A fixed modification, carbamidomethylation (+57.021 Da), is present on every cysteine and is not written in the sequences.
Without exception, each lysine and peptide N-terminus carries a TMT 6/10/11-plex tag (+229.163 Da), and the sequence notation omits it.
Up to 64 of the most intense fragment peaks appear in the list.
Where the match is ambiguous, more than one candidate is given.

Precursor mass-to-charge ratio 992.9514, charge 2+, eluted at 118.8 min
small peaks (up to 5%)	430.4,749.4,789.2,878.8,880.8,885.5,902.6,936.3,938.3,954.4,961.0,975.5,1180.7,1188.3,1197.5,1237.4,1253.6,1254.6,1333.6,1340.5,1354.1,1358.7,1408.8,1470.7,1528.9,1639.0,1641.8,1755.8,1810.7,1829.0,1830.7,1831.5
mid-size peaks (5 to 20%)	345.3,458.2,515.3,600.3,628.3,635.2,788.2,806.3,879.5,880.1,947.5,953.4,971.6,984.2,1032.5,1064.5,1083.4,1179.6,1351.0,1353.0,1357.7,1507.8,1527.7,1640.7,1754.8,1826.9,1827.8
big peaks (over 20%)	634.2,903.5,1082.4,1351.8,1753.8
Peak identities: y(6)+ = 634.2, y(7)+ = 749.4, y(8)+ = 806.3, y(9)+ = 953.4, y(10)+ = 1082.4, y(11)+ = 1197.5, y(12)+ = 1357.7, y(13)+ = 1470.7, y(14)+ = 1527.7, y(15)+ = 1640.7, b(1)+ = 345.3, b(2)+ = 458.2, b(3)+ = 515.3, b(4)+ = 628.3, b(6)+ = 903.5, b(7)+ = 1032.5, b(8)+ = 1179.6, b(10)+ = 1351.8, b(11)+ = 1408.8, b(12)+ = 1507.8, b(13)+ = 1639.0, b(14)+ = 1753.8, b(15)+ = 1810.7, y(9)-NH3+ = 936.3, y(10)-H2O+ = 1064.5, y(12)-NH3+ = 1340.5, b(6)-H2O+ = 885.5, b(10)-H2O+ = 1333.6, a(2)+ = 430.4, a(4)+ = 600.3, precursor-H2O++ = 984.2, y(6)+ 13C = 635.2, y(9)+ 13C = 954.4, y(10)+ 13C = 1083.4, b(8)+ 13C = 1180.7, b(10)+ 13C = 1353.0, y(12)+ 13C = 1358.7, y(15)+ 13C = 1641.8, b(14)+ 13C = 1754.8
Proposed peptide: DIGICDEFGDGVMDGR [almost certain]
Modifications: only the fixed ones
Formula: C79[13C]4H130N21[15N]O30S2
Mass error: +0.7 ppm
Explained intensity: 85%
Backbone bonds with an ion: 15 of 15
Source protein: Hect e3 ubiquitin (PAPYR_1163, A0ABQ8UUA3)
Location: 185-200
Measured neutral mass: 1983.888 Da
Order not fixed by the main ion series: none

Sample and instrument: Species sampled: Paratrimastix pyriformis. The sample: material: cells; tmt channels: differential centrifugation subcellular fractions (LOPIT). Digestion protease: trypsin. MS/MS on Orbitrap Fusion, fragmentation by CID. The fragment scans are low resolution (about ±0.5 m/z).